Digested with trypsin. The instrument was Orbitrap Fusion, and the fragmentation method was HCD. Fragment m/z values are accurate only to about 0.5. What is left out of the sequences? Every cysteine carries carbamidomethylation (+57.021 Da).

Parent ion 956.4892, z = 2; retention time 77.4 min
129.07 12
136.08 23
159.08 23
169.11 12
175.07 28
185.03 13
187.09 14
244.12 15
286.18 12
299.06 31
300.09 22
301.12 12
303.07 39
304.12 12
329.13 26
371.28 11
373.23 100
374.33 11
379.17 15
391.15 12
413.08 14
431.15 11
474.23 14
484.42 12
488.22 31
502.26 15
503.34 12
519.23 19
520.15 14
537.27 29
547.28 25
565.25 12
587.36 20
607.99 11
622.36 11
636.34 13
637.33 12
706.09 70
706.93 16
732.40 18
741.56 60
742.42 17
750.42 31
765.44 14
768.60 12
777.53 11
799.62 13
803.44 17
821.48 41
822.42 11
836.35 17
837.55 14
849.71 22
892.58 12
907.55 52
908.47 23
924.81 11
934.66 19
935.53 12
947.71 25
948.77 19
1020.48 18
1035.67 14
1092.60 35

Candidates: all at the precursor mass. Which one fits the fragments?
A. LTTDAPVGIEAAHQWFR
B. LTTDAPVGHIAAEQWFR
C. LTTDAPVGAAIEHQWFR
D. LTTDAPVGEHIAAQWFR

B fits best. Looking at matched b and y ions, we get 8 for A, 14 for B, 8 for C and 9 for D.

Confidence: firm
Matched peaks:
- 706.09: y12(2+)
- 741.56: y13(2+)
- 907.55: y7
- 175.07: y1
- 947.71: p-H2O(2+)
- 159.08: Imm-W
- 908.47: y7+i
- 1020.48: y8
- 836.35: y6
- 502.26: b5
- 765.44: y5
- 413.08: b4-H2O
- 474.23: a5
- 187.09: a2
- 636.34: y4
- 892.58: b9
- 431.15: b4
- 607.99: y10(2+)